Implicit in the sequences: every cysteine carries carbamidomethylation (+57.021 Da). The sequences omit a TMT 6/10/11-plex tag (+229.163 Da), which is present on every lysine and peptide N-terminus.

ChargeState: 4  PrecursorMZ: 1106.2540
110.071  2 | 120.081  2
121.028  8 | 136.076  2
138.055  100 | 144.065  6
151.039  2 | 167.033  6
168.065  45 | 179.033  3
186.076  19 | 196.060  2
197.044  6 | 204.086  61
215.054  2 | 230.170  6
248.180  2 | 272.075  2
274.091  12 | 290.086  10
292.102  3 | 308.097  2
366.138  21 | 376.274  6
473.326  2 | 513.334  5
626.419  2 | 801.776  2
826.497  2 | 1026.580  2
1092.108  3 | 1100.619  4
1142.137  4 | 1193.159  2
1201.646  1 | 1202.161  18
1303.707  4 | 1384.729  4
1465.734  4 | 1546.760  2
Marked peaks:
imm(H)	110.071
imm(F)	120.081
HexNAc fragment	138.055
HexNAc fragment	144.065
HexNAc-2H2O	168.065
HexNAc-H2O	186.076
HexNAc	204.086
cleaved tag	230.170
NeuAc-H2O	274.091
NeuGc-H2O	290.086
NeuAc	292.102
NeuGc	308.097
HexHexNAc	366.138
y1	376.274
y2	513.334
y3	626.419
Y1+++	801.776
y5	826.497
y7	1026.580
Y0++	1100.619
Y1++	1202.161
Y2++	1303.707
Y3++	1384.729
Plausible peptides:
  GLGFN(+2220.77)LTELAEAEIHK at M+1, 90%
Modifications: an N-glycan of composition HexNAc4Hex5NeuAc1NeuGc1 on N5 | Elemental formula: C178[13C]8H300N28[15N]2O91 | Calculated mass: 4419.9979 Da | Explained intensity: 87% | Backbone bonds with an ion: 5 of 15 | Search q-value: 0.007 | Protein's organism: Bos taurus | Observed mass: 4420.987 Da (M+1 peak) | Stretches of unproven order: G1-L9, A10-E11, A12-E13

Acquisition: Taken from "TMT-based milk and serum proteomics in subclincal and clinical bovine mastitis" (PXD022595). Source organism: Bos taurus. Sample conditions: material: serum. Protease used: trypsin. The peptides were measured on Q Exactive.